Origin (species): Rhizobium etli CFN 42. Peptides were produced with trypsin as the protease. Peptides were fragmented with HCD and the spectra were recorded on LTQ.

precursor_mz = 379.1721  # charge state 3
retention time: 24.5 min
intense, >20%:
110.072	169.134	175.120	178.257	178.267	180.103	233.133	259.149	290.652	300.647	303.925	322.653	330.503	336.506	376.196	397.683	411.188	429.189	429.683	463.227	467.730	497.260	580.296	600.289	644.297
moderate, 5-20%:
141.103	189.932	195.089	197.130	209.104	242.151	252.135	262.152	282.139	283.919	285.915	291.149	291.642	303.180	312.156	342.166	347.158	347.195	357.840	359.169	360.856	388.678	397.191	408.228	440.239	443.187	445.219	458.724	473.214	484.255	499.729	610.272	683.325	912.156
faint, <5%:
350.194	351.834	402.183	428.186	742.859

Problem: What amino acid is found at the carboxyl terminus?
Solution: Arginine, R.

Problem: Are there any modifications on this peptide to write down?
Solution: Yes, the peptide has oxidation on M1 and oxidation on M4.

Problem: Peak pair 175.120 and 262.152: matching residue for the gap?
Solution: gap=87.032; residue=serine (S); residue mass=87.032

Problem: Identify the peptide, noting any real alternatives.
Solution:
1. M[Oxidation]LQM[Oxidation]HSNSR (0.98)

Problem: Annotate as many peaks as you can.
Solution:
mz,ion
110.072,imm(H)
175.120,y1
197.130,b2-CH4SO
233.133,a2
262.152,y2
291.642,y5-H2O(2+)
300.647,y5(2+)
357.840,precursor-CH4SO(3+)
359.169,y3-NH3
376.196,y3
429.189,y7-H2O(2+)
429.683,y7-NH3(2+)
445.219,y4-H2O
463.227,y4
600.289,y5
683.325,y6-CH4SO

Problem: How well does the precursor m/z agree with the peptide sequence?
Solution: Using the theoretical m/z of 379.1709, one obtains an error of +3.0 ppm.

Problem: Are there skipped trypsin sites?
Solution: No, none.

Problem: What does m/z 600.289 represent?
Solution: Peak m/z 600.289 -> y5: the last 5 residues (HSNSR), charge 1+.